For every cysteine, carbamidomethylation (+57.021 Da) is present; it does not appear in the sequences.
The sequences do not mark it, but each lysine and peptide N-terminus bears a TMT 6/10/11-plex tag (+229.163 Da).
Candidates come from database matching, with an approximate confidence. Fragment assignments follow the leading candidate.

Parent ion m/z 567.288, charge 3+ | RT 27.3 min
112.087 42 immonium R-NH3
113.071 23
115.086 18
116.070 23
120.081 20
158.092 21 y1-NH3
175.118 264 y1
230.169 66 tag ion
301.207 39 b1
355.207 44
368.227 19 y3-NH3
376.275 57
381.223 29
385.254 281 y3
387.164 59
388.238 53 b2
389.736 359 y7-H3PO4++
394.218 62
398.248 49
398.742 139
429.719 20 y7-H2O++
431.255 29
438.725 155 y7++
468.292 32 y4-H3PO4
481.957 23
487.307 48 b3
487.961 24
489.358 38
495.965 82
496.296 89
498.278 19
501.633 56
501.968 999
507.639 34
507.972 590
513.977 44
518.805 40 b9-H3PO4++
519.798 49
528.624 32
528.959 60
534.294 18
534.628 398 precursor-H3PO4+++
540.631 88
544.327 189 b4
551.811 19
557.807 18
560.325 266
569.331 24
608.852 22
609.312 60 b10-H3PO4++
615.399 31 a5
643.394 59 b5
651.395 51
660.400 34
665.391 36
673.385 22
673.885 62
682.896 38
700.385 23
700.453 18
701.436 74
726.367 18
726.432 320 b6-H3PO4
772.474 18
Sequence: ASVGVT[Phospho]PGRT[Phospho]PLR (99%)
Chemical formula: C64[13C]4H121N20[15N]O25P2
Calculated monoisotopic mass: 1698.8422 Da
Matched intensity: 41%
Bond coverage: 8 of 12
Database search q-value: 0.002
From protein: Cell division cycle 5-like protein isoform X1 (cdc5l, A0AC58HMF3)
Observed mass: 1698.842 Da
Order not shown by the fragments: P7-T10, P11-L12

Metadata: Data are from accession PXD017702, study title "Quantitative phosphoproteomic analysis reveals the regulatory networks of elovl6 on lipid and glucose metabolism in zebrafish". The biological material was derived from Danio rerio. Experimental condition: material: liver; extract: IMAC phosphopeptide enrichment; tmt mix: wild type and elovl6 knockout livers. Protein digestion was performed with trypsin. Recorded with HCD fragmentation (instrument: Q Exactive Plus).